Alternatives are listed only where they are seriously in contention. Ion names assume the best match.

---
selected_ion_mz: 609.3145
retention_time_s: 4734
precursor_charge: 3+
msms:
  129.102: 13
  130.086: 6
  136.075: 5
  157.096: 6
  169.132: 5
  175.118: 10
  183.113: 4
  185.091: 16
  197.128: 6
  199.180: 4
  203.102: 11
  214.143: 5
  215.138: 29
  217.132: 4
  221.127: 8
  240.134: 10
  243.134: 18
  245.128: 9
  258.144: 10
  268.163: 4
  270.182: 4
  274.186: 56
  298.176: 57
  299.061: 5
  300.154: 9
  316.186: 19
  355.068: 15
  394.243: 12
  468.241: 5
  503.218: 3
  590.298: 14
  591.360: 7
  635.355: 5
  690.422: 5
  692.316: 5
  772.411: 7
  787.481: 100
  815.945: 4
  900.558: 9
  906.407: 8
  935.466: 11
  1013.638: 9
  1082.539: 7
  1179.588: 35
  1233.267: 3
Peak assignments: 274.186 (y2) | 1179.588 (y9) | 215.138 (a2) | 243.134 (b2) | 590.298 (y9++) | 935.466 (y7) | 240.134 (int GVT-H2O) | 175.118 (y1) | 258.144 (int GVT) | 300.154 (b3) | 772.411 (y6) | 1082.539 (y8) | 692.316 (int PFYHF) | 136.075 (imm. Y) | 468.241 (y7++) | 635.355 (y5)
Possible peptides:
1) IEGVTFPFYHFVDVR (prob. 99%)
Mods: none | Molecular formula: C89H124N20O22 | Cleavages seen: 9 of 14 | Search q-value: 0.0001 | Taxon: Aspergillus brasiliensis | Order not shown by the fragments: I1-E2, V4-F6, F11-D13
Apparently also in the isolation window: TTLLPVAVFVR, 2+, precursor 608.38. Ions: 203.102 (b2) | 316.186 (b3) | 591.360 (y5) | 690.422 (y6) | 787.481 (y7) | 900.558 (y8)

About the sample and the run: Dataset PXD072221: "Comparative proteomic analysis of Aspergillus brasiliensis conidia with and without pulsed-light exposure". Biological source: Aspergillus brasiliensis CBS 101740. Sample details: strain: CBS 101740; material: conidia; treatment: pulsed light; dose: 1.24 J/cm2. Digestion enzyme: trypsin. Run on Q Exactive HF.